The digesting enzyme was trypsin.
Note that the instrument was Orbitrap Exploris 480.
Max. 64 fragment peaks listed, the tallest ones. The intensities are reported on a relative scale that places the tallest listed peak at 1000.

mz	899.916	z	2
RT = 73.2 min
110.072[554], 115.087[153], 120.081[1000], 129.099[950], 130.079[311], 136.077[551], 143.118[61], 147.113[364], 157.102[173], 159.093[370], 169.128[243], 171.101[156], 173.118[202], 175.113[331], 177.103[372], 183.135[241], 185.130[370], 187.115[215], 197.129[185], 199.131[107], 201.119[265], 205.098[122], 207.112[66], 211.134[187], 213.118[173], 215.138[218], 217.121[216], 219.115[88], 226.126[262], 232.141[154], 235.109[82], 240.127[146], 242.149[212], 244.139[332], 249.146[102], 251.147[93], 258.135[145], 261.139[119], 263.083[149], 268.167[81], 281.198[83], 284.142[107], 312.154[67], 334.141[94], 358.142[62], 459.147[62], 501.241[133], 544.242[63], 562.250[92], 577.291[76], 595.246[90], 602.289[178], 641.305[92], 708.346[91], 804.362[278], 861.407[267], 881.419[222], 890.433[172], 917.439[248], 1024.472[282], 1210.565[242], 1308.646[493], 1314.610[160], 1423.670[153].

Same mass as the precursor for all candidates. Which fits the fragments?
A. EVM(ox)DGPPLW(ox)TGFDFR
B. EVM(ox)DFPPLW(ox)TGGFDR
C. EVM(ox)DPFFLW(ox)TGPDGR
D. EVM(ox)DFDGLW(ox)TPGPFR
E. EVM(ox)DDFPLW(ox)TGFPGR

C, that is, EVM(ox)DPFFLW(ox)TGPDGR. Matched b and y ions stand at 3 for A, 2 for B, 7 for C, 2 for D and 3 for E.

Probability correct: 0.90
Annotated peaks: 232.141 -> y2, 501.241 -> y5, 602.289 -> y6, 804.362 -> y7, 917.439 -> y8, 1308.646 -> y11, 1423.670 -> y12, 312.154 -> b3-CH4SO, 358.142 -> b3-H2O, 120.081 -> imm(F), 159.093 -> imm(W)